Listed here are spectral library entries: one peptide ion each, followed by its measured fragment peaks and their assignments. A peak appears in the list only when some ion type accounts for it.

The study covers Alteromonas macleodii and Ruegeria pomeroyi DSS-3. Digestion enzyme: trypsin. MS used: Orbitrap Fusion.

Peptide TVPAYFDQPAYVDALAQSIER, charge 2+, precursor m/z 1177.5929
169.10;272 (int. PA)
173.13;71 (a2)
175.12;94 (y1)
201.12;71 (b2)
283.14;47 (int. YF-CO)
304.17;83 (y2)
311.14;24 (int. YF)
332.16;278 (int. PAY)
369.22;20 (b4)
391.16;22 (int. FDQ)
426.17;57 (int. YFD)
479.23;90 (int. PAYF)
504.28;100 (y4)
514.27;22 (b5-H2O)
594.25;261 (int. PAYFD)
632.33;50 (y5)
703.37;95 (y6)
722.31;161 (int. PAYFDQ)
816.46;40 (y7)
887.49;185 (y8)
904.41;23 (b8-H2O)
1002.52;132 (y9)
1077.52;88 (y19^2)
1101.59;151 (y10)
1264.66;142 (y11)
1335.69;85 (y12)
1414.73;18 (y13-H2O)
1432.74;1000 (y13)
1542.80;19 (y14-H2O)
1543.78;120 (y14-NH3)
1560.80;137 (y14)
1675.82;186 (y15)
1822.90;132 (y16)
1985.96;45 (y17)
Match confidence: 90%

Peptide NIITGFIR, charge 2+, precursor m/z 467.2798
158.09;23 (y1-NH3)
175.12;151 (y1)
187.14;25 (int. IT-CO)
200.14;1000 (a2)
215.14;34 (int. IT)
228.13;258 (b2)
271.18;82 (y2-NH3)
288.17;55 (y5-H2O^2)
288.20;23 (y2)
306.14;60 (int. TGF)
341.22;38 (b3)
418.24;21 (y3-NH3)
419.23;38 (int. ITGF)
435.27;24 (y3)
475.27;26 (y4-NH3)
492.29;166 (y4)
576.32;32 (y5-NH3)
706.42;888 (y6)
Match confidence: 99%

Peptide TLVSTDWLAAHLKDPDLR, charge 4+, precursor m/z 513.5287
159.09;232 (imm. W)
159.11;82 (int. VS-CO)
161.09;43 (int. ST-CO)
171.08;64 (int. ST-H2O)
175.12;90 (y1)
187.11;85 (int. VS)
187.14;1000 (a2)
189.09;47 (int. ST)
209.10;42 (int. AH)
215.14;319 (b2)
217.08;26 (int. TD)
223.15;26 (int. HL-CO)
251.15;44 (int. HL)
271.18;28 (y2-NH3)
274.12;40 (int. DW-CO)
280.14;94 (int. AAH)
286.10;45 (int. STD-H2O)
288.20;952 (y2)
302.11;58 (int. DW)
304.11;44 (int. STD)
314.21;34 (b3)
322.19;24 (int. AHL)
393.22;65 (int. LAAH)
415.20;20 (int. DWL)
490.19;21 (int. STDW)
494.27;22 (int. HLKD)
497.28;62 (y8^2)
500.28;478 (y4)
532.79;43 (y9^2)
568.31;117 (y10^2)
615.31;59 (y5)
624.86;109 (y11^2)
717.89;84 (y12^2)
743.40;113 (y6)
775.41;70 (y13^2)
825.93;48 (y14^2)
856.49;110 (y7)
869.45;64 (y15^2)
993.55;66 (y8)
1064.58;47 (y9)
1135.62;56 (y10)
Match confidence: 99%